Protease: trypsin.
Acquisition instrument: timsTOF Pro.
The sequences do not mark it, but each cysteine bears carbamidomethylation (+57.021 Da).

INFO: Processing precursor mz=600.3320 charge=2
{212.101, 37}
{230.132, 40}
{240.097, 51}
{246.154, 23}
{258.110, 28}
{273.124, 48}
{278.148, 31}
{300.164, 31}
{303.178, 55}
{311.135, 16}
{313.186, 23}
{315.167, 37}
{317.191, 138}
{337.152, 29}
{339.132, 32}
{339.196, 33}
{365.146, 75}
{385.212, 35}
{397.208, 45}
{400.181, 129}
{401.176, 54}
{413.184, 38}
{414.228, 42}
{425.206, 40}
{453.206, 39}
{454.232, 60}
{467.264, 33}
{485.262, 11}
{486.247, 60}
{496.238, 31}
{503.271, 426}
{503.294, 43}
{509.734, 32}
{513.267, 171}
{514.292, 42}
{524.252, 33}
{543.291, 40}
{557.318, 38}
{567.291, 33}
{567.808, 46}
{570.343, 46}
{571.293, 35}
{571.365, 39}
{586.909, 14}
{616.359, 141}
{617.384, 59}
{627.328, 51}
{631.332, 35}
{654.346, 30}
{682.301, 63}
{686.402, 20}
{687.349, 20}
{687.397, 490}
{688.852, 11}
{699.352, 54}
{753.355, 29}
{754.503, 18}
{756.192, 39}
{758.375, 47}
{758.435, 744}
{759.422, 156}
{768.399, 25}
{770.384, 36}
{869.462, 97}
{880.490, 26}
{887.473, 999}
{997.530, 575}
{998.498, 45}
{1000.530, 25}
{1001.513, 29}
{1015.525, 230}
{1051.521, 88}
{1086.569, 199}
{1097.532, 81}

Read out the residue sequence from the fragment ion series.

At charge 2+, a precursor m/z of 600.3320 gives a neutral mass of 1198.649 Da.

From a start of water plus a proton (19.018), the y ions read from the C-terminal end:
y2 246.154: +227.136 = a gap that may be A + R, or L/I + N, or Q + V (this step gives no order)
y3 317.191: +71.037 = A
y4 503.271: +186.080 = W
y5 616.359: +113.088 = L/I
y6 687.397: +71.038 = A
y7 758.435: +71.038 = A
y8 887.473: +129.038 = E
y9 1015.525: +128.052 = Q
y10 1086.569: +71.044 = A
Step from the final y ion to the whole peptide (MH+): 113.09 = L/I

b ions read from the N-terminal end; the starting point is a proton (1.007):
b(n) 313.186: +312.179 = a gap, left open
b(n) 513.267: +200.081 = a gap that may be A + E (this step gives no order)

That gives LAQEAALWA[227.136]; these steps do not settle the rest. Each L may be isoleucine.

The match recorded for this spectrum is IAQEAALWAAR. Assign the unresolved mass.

AR weighs 227.138, for the gap of 227.136.
Calculated mass 1198.646 Da; observed 1198.649 Da.

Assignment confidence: confident, 99%
Labelled peaks: int(QE-18) at 240.10, y2 at 246.15, int(QE) at 258.11, y3-17 at 300.16, b3 at 313.19, y3 at 317.19, int(AQEA) at 400.18, b4-17 at 425.21, y4-18 at 485.26, y4-17 at 486.25, b5-17 at 496.24, y4 at 503.27, b5 at 513.27, y5 at 616.36, y6 at 687.40, y7 at 758.44, y8-18 at 869.46, y8 at 887.47, y9-18 at 997.53, y9-17 at 998.50, y9 at 1015.53, y10 at 1086.57